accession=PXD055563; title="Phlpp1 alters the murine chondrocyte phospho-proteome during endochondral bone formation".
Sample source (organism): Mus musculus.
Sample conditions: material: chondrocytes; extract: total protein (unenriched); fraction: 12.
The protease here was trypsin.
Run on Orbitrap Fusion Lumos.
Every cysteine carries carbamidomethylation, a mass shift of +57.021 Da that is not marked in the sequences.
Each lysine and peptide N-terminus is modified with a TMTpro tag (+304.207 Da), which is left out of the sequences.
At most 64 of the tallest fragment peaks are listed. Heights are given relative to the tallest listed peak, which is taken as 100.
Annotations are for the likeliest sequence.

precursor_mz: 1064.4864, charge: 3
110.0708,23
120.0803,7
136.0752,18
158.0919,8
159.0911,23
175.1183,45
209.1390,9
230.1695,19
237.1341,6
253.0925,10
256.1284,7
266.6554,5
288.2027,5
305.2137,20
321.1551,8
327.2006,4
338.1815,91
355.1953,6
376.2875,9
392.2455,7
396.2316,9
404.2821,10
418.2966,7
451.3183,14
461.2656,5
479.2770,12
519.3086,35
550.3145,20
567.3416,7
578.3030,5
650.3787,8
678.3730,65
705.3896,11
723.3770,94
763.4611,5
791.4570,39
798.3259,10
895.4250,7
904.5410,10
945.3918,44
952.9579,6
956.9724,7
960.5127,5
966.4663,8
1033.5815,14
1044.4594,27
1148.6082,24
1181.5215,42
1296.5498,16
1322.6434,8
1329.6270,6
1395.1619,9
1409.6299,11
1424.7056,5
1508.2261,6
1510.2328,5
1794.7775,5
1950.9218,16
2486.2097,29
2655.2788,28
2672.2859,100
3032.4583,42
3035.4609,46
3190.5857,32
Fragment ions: 175.12 -> y(1) +R, 338.18 -> y(2) +Y, 798.33 -> y(6), 945.39 -> y(7) +F, 1044.46 -> y(8) +V, 1181.52 -> y(9) +H, 1296.55 -> y(10) +D, 1409.63 -> y(11) +I, 392.25 -> b(1) +S, 479.28 -> b(2) +S, 550.31 -> b(3) +A, 678.37 -> b(4) +Q, 791.46 -> b(5) +L, 904.54 -> b(6) +L, 1033.58 -> b(7) +E, 1148.61 -> b(8) +D, 158.09 -> y(1)-NH3, 321.16 -> y(2)-NH3, 461.27 -> b(2)-H2O, 650.38 -> a(4), 763.46 -> a(5), 209.14 -> int HV-CO, 237.13 -> int HV, 253.09 -> int DH, 110.07 -> immonium H, 120.08 -> immonium F, 136.08 -> immonium Y, 159.09 -> immonium W, 305.21 -> whole tag
Top hit: SSAQLLEDWGM[Oxidation]EDIDHVFSEEDYR (prob. 99%)
Modified residues: oxidation on M11 | Molecular formula: C132[13C]7H204N32[15N]2O50S | Monoisotopic mass: 3190.4362 Da | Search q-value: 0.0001 | Protein: Chromodomain-helicase-DNA-binding protein 4 (Chd4, Q6PDQ2) | Taxon: Mus musculus | Precursor neutral mass: 3190.437 Da